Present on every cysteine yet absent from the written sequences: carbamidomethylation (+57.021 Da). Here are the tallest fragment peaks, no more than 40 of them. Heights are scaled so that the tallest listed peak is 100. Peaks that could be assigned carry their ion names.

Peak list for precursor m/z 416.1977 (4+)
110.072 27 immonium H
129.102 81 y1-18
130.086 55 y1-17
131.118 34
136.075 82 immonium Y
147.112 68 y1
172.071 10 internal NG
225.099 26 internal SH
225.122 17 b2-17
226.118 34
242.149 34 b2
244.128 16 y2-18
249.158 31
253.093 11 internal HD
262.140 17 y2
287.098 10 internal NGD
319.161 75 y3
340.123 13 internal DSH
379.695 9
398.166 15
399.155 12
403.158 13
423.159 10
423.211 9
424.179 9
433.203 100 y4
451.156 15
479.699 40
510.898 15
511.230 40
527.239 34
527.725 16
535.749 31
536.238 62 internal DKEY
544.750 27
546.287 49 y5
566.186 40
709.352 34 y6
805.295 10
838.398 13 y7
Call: LQDSHDKEYINGDK [secure, 99%]
Chemical formula: C70H108N20O27
Precursor error: -4.6 ppm
Explained intensity: 64%
Bonds covered: 8 of 13
Measured neutral mass: 1660.762 Da
Residues the ladder does not order: L1-Q2, D3-K7

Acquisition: The analysed material came from Homo sapiens. Protease for the digest: trypsin. Note that fragmentation was by HCD.